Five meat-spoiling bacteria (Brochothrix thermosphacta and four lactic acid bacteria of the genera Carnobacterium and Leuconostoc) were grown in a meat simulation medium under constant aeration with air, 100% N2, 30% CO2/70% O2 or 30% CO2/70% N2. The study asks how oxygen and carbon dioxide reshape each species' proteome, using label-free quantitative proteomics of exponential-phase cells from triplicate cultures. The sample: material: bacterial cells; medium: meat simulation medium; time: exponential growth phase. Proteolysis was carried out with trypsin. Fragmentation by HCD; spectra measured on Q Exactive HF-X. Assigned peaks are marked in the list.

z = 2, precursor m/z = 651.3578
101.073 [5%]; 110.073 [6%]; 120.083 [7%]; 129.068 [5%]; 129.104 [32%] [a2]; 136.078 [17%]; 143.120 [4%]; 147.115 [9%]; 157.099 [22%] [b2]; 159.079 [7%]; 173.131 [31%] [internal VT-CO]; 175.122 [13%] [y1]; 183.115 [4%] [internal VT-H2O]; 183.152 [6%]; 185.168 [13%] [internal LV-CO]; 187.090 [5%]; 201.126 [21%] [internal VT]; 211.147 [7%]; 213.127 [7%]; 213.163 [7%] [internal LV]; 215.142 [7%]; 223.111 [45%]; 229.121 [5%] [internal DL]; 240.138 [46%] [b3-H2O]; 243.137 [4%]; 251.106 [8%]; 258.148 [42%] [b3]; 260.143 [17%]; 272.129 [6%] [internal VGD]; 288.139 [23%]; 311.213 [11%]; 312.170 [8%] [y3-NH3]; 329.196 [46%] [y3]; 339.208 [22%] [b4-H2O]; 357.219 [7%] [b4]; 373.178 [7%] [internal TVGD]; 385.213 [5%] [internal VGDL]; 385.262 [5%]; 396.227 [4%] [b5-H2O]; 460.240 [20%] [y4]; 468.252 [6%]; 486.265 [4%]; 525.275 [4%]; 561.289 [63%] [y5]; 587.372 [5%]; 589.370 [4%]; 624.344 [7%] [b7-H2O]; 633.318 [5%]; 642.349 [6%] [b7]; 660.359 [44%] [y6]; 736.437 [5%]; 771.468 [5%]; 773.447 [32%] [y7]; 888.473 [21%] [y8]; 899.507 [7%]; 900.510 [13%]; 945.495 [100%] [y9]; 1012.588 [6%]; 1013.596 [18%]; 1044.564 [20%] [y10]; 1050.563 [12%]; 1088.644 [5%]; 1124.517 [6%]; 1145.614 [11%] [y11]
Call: GVTVGDLVTMPGR [near certain, 99%]
PTMs: none | Elemental formula: C55H96N16O18S | Calculated mass: 1300.6809 Da | Share of listed intensity explained: 68% | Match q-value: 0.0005 | Protein: VOC family protein (CKN69_04800, A0A5F0MG81) | Species: Carnobacterium divergens | Measured neutral mass: 1300.701 Da | Order not fixed by the main ion series: G1-V2, P11-G12